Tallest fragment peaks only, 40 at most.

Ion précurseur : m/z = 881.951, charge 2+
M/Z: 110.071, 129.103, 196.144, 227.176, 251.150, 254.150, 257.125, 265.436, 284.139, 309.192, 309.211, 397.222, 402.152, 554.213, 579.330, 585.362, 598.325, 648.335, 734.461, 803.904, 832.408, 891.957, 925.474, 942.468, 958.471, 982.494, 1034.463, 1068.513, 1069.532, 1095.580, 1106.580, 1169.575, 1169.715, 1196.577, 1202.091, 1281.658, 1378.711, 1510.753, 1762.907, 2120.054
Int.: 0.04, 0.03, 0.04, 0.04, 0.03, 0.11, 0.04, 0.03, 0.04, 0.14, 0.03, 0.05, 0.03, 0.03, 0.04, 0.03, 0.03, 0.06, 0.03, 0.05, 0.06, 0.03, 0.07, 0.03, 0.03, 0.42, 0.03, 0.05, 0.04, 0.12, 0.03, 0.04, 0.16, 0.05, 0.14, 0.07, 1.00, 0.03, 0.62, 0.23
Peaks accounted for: y8 925.474; y9 +G 982.494; y10 +L 1095.580; y11 +W 1281.658; y12 +P 1378.711; y14++ +PM 803.904; b3 +VGP 254.150; a2 129.103; parent 1762.907; int(PW) 284.139; int(PWL) 397.222
Rank 1: VGPMPWLGPQTDESIK[Label:13C(6)15N(2)]
Chance of being right: 0.99
Close rivals: none close
Calculated mass: 1761.8851 Da
Taxon: Homo sapiens
Observed mass: 1761.887 Da
Order not fixed by the main ion series: V1-G2, P9-K16

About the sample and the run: The sample derives from Homo sapiens. Conditions of this sample: strain: Jurkat T cells with heavy-labelled Raji B cells; material: PD-1-OST affinity-purified complexes from cell lysate; extract: Strep-Tactin affinity purification. The protease here was trypsin. Acquired on Orbitrap Fusion Lumos. Fragment peaks have been charge-reduced to 1+ wherever their charge could be determined.